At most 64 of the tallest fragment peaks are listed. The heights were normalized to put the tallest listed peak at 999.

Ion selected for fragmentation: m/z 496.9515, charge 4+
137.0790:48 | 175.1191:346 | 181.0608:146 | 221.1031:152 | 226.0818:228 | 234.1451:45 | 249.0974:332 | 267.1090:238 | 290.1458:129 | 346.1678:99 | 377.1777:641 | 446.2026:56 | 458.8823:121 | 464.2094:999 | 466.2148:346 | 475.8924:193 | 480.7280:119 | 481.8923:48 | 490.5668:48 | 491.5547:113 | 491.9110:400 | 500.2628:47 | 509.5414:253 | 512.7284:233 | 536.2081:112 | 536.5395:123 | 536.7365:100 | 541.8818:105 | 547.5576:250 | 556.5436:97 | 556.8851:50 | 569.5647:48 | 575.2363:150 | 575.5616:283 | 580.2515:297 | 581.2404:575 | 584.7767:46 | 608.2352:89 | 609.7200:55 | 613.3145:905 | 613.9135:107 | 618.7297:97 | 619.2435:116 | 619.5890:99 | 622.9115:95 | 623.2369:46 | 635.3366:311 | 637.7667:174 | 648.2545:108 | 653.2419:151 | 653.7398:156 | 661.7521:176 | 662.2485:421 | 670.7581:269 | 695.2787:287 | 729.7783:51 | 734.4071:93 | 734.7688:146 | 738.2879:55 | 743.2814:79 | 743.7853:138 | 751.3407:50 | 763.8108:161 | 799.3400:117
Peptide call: ENTNHDDSSRDSYSSDR (99%)
Modified residues: none; Precursor mass error: -1.1 ppm; Share of listed intensity explained: 39%; Bonds covered: 11 of 16; Protein: Chromodomain-helicase-DNA-binding protein 1 (CHD1, O14646); Residues the ladder does not order: E1-N2, S9-Y13
Marked peaks: y_1 = 175.12, y_2 = 290.15, y_3 = 377.18, y_4 = 464.21, y_9^2+ = 536.74, y_10^2+ = 580.25, y_11^2+ = 637.77, y_12^2+ = 695.28, y_13^2+ = 763.81, y_13^3+ = 509.54, y_14^3+ = 547.56, y_15^3+ = 581.24, y_4-H2O = 446.20, b_2-H2O = 226.08, b_12-H2O^2+ = 670.76

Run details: Sample species: Homo sapiens. Sample details: strain: U2OS; treatment: hydroxyurea; time: 2 h; extract: His10-SUMO-2 conjugate purification (denaturing). Proteins were digested with trypsin. The experiment used HCD for fragmentation.